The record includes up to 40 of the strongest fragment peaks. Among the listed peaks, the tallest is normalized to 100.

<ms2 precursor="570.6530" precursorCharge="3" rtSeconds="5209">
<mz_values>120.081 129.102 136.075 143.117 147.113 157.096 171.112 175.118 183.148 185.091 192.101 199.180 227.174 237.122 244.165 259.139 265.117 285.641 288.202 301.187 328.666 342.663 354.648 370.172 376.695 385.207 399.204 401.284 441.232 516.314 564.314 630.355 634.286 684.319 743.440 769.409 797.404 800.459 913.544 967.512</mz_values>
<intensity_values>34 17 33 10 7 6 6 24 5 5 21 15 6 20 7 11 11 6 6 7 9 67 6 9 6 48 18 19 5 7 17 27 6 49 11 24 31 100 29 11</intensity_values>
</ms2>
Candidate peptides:
* FRHENIIGINDIIR (high, 99%)
Modifications: none; Chemical formula: C76H124N24O21; Calculated mass: 1708.9373 Da; Cleavages seen: 11 of 13; Source protein: Mitogen-activated protein kinase 1 (MAPK1, P28482); Protein positions: 78-91; Taxon: Homo sapiens; Measured neutral mass: 1708.937 Da; Order not fixed by the main ion series: F1-H3
Explained peaks:
y7	800.459
b5++	342.663
b5	684.319
imm(F)	120.081
b6	797.404
y8	913.544
y5	630.355
y1	175.118
a6	769.409
y3	401.284
b6++	399.204
internal II-CO	199.180
y6	743.440
b8	967.512
internal IG-CO	143.117
y4	516.314
internal II	227.174
b4++	285.641
y2	288.202
internal IG	171.112
b3	441.232

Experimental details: Organism: Homo sapiens. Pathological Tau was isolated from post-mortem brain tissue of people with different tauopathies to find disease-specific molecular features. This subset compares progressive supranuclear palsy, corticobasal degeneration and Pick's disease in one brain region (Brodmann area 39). Protease used: trypsin. Setup: Q Exactive HF, HCD.